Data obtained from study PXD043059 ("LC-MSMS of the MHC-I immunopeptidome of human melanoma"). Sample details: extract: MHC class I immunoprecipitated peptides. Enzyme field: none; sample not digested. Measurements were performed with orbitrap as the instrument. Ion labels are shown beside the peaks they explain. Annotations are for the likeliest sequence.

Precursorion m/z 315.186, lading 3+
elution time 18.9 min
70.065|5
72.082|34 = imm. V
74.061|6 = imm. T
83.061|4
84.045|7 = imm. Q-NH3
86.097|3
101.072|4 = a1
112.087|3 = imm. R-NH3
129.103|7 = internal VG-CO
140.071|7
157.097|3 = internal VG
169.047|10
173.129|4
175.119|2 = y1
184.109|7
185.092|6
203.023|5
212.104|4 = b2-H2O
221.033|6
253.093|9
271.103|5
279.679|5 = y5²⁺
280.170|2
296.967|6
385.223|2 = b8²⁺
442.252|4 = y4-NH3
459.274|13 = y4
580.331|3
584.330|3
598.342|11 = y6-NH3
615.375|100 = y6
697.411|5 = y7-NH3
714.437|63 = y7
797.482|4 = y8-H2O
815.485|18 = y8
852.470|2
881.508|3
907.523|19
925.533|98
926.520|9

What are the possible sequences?
1. QTVGVGRAR [0.99]

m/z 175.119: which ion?
m/z 175.119 corresponds to y1, i.e. the last residue (R), charge 1+.

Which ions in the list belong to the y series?
y1, y4, y5, y6, y7 and y8.

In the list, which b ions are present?
b8.

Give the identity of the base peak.
The m/z 615.375 peak is y6, meaning the last 6 residues (GVGRAR), charge 1+.